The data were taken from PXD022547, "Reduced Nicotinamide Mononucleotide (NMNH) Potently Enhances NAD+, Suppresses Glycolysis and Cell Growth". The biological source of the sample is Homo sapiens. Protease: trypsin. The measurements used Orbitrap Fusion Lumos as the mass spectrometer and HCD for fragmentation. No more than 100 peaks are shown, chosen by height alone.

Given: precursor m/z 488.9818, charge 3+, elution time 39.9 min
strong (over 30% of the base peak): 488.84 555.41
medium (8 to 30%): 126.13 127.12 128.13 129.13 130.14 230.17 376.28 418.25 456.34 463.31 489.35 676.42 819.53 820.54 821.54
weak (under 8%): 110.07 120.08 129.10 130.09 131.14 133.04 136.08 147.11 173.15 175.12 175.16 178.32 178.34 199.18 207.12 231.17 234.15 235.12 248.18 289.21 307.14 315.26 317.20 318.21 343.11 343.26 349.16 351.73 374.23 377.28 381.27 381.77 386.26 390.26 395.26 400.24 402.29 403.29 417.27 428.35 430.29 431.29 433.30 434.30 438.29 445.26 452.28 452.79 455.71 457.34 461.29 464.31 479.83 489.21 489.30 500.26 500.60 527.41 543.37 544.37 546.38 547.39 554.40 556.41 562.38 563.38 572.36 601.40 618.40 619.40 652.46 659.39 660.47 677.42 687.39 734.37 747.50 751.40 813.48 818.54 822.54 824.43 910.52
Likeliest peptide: [TMT6plex]-IIVPHNVSK[TMT6plex] (confident, 99%)
Chemical formula: C62[13C]8H119N15[15N]2O16
Calculated monoisotopic mass: 1463.9230 Da
Explained intensity: 48%
Cleavages seen: 8 of 8
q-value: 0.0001
Protein: Enhancer of mRNA-decapping protein 3 (EDC3, Q96F86)
Taxon: Homo sapiens
Neutral mass: 1463.924 Da
Residues the ladder does not order: none
What each peak is:
m/z 110.07: imm(H)
m/z 126.13: reporter
m/z 127.12: reporter
m/z 128.13: reporter
m/z 129.13: reporter
m/z 130.14: reporter
m/z 131.14: reporter
m/z 207.12: internal PH-CO
m/z 230.17: intact tag
m/z 231.17: intact tag M+1
m/z 235.12: internal PH
m/z 315.26: a(1)
m/z 343.26: b(1)
m/z 349.16: internal PHN
m/z 376.28: y(1)
m/z 377.28: y(1) M+1
m/z 386.26: b(5)-H2O++
m/z 395.26: b(5)++
m/z 428.35: a(2)
m/z 452.28: b(6)++
m/z 452.79: b(6)++ M+1
m/z 456.34: b(2)
m/z 457.34: b(2) M+1
m/z 463.31: y(2)
m/z 464.31: y(2) M+1
m/z 527.41: a(3)
m/z 544.37: y(3)-H2O
m/z 555.41: b(3)
m/z 556.41: b(3) M+1
m/z 562.38: y(3)
m/z 563.38: y(3) M+1
m/z 652.46: b(4)
m/z 659.39: y(4)-NH3
m/z 676.42: y(4)
m/z 677.42: y(4) M+1
m/z 813.48: y(5)
m/z 910.52: y(6)